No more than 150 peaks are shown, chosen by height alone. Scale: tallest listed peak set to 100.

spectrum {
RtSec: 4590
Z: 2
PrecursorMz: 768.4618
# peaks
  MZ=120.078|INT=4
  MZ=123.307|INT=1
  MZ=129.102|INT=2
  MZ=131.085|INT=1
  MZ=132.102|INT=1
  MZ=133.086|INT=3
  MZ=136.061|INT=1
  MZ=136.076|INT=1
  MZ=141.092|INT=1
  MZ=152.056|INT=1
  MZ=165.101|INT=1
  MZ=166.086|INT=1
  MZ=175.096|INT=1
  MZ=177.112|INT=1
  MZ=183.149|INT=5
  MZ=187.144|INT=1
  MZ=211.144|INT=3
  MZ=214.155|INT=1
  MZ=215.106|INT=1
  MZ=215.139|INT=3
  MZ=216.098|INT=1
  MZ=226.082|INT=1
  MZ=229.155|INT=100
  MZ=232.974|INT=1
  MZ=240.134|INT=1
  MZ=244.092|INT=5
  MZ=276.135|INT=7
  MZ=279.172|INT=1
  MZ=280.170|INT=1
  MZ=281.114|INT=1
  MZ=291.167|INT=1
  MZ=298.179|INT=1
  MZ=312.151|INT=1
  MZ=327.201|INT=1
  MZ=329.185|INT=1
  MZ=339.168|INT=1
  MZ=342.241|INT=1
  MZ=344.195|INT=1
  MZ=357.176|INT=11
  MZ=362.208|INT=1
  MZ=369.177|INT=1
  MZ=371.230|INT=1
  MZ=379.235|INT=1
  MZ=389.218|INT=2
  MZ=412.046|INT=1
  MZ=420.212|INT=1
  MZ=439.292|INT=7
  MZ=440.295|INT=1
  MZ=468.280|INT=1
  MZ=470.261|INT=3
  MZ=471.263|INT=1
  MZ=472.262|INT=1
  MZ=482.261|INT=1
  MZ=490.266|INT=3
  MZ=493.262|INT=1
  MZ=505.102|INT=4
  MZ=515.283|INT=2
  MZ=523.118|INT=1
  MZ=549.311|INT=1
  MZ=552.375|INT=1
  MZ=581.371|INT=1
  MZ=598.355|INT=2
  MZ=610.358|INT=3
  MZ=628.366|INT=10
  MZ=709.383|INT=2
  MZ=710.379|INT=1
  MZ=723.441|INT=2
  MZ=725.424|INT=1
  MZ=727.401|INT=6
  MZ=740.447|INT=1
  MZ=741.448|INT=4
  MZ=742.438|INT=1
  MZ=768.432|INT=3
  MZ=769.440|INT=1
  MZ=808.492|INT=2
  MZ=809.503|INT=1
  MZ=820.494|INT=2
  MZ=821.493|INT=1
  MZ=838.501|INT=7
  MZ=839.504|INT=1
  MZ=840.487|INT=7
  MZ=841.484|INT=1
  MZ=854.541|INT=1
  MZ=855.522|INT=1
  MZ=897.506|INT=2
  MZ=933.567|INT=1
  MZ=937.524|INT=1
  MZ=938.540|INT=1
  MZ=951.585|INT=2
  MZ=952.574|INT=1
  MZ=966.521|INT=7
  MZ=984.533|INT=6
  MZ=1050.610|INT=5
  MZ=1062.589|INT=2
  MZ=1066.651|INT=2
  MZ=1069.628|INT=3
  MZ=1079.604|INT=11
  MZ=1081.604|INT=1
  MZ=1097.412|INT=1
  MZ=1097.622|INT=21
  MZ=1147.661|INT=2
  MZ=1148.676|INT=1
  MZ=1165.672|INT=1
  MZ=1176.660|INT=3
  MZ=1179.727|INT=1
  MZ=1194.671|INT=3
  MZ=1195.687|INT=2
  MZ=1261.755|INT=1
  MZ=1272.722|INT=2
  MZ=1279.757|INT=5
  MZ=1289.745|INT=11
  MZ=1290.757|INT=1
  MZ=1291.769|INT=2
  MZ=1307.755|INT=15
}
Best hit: NELLKELGSLPLPL
ID confidence: very high, 99%
PTMs: none
Chemical formula: C71H122N16O21
Monoisotopic mass: 1534.8970 Da
From protein: Syntaxin-12 (STX12, Q86Y82)
Position in protein: 78-91
Neutral mass: 1534.909 Da
Residues whose order the peaks leave open: N1-E2
Annotation:
132.102  y1
211.144  y2-H2O
216.098  a2
226.082  b2-H2O
229.155  y2
244.092  b2
329.185  a3
339.168  b3-H2O
342.241  y3
357.176  b3
371.230  int. LKE
439.292  y4
440.295  y4 isotope
470.261  b4
471.263  b4 isotope
549.311  b10^2
552.375  y5
581.371  y11-H2O^2
598.355  b5
709.383  b6-H2O
727.401  b6
840.487  b7
841.484  b7 isotope
897.506  b8
938.540  y9
966.521  b9-H2O
984.533  b9
1066.651  y10
1069.628  a10
1079.604  b10-H2O
1097.622  b10
1176.660  b11-H2O
1179.727  y11
1194.671  b11
1279.757  a12
1289.745  b12-H2O
1290.757  b12-H2O isotope
1307.755  b12

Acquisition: Sample: Homo sapiens. Experimental condition: strain: C1R.B*35:01; material: B-lymphoblastoid cells; genotype: transfected with HLA-B*35:01; treatment: uninfected; extract: HLA class I peptides immunopurified with W6/32 antibody; fraction: pool 5. There was no protease digestion in this experiment. The instrument was Q Exactive.